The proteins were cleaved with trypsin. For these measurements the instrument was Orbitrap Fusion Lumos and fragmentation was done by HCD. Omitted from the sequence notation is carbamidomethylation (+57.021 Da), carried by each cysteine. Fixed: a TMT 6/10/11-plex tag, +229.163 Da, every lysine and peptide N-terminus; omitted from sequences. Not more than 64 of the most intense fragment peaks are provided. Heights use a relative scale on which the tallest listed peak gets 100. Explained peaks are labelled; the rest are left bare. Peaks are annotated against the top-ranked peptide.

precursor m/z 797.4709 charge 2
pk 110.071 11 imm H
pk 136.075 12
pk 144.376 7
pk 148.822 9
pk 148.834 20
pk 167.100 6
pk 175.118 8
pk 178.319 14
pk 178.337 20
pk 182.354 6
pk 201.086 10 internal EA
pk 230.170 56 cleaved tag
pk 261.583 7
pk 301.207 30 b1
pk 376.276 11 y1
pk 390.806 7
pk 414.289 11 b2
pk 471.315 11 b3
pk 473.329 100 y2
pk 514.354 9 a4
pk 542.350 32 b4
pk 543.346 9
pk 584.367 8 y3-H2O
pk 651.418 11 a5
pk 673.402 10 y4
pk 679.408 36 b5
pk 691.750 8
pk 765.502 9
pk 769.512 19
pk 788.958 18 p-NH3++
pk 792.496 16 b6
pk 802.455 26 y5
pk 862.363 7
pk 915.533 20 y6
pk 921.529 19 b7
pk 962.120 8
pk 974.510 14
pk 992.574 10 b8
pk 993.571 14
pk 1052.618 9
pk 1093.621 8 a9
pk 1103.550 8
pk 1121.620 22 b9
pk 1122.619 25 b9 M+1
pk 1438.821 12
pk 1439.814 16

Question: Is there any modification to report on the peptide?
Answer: No, none to report.

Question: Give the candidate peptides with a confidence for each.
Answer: ALGAHLEAEPK, probability 0.99